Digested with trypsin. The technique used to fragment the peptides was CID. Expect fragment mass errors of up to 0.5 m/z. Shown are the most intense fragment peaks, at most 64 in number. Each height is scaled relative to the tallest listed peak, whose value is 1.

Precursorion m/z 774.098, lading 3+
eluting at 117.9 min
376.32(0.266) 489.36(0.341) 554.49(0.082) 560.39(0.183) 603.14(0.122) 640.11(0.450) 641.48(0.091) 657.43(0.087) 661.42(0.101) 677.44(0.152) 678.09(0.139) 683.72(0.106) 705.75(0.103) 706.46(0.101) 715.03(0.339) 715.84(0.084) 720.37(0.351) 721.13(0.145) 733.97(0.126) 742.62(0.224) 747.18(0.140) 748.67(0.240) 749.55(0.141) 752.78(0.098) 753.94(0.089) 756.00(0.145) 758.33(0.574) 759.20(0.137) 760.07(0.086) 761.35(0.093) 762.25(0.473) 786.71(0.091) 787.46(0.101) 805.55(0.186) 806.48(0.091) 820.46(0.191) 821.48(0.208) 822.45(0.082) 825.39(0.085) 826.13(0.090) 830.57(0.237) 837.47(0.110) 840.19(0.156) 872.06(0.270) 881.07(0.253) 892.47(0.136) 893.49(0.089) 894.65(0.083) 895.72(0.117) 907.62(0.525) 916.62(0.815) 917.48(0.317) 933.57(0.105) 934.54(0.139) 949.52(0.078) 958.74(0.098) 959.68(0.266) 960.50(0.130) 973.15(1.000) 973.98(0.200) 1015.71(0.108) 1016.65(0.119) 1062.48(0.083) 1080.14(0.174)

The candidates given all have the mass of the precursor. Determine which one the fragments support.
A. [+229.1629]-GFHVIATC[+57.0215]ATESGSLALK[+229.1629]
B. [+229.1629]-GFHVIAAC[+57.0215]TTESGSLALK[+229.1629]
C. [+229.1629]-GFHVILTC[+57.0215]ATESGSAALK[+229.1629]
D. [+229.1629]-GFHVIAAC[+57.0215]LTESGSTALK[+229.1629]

D; [+229.1629]-GFHVIAAC[+57.0215]LTESGSTALK[+229.1629]. Count the b and y ions that match: 12 for A, 10 for B, 7 for C and 16 for D.

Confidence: very high
Fragment assignments: y1 376.32; y2 489.36; y3 560.39; y4 661.42; b11²⁺ 715.03; y12²⁺ 733.97; b12²⁺ 758.33; y6 805.55; y6 isotope 806.48; y14²⁺ 826.13; b14²⁺ 830.57; b15²⁺ 881.07; y7 892.47; y7 isotope 893.49; b7-H2O or b16-H2O²⁺ 907.62; b16²⁺ 916.62; b17²⁺ 973.15